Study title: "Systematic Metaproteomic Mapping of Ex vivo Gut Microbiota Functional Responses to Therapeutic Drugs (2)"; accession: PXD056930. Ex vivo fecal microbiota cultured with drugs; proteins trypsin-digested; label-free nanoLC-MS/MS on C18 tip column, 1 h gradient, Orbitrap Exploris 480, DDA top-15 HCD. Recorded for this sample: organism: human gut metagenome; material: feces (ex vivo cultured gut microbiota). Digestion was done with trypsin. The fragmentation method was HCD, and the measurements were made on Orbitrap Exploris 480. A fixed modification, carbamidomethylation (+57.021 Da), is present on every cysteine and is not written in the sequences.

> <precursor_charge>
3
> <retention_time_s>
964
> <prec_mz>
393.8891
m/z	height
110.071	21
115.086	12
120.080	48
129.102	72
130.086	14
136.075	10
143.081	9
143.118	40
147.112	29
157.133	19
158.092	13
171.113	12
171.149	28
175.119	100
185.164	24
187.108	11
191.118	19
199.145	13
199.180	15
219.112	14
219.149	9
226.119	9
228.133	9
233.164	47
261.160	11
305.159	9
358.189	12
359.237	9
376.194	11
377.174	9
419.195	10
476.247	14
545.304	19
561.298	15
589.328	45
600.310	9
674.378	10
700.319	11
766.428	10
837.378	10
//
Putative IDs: {"AVDKAFAAMKK": "90%"}
Molecular formula: C53H90N14O14S
Mass error: -2.3 ppm
Measured neutral mass: 1178.645 Da
Residues whose order the peaks leave open: A1-V2, D3-K4, A5-K10
Annotation: {"F immonium": 120.08, "y1-H2O": 129.10, "y1-NH3": 130.09, "a2": 143.12, "y1": 147.11, "b2": 171.11, "y7": 766.43}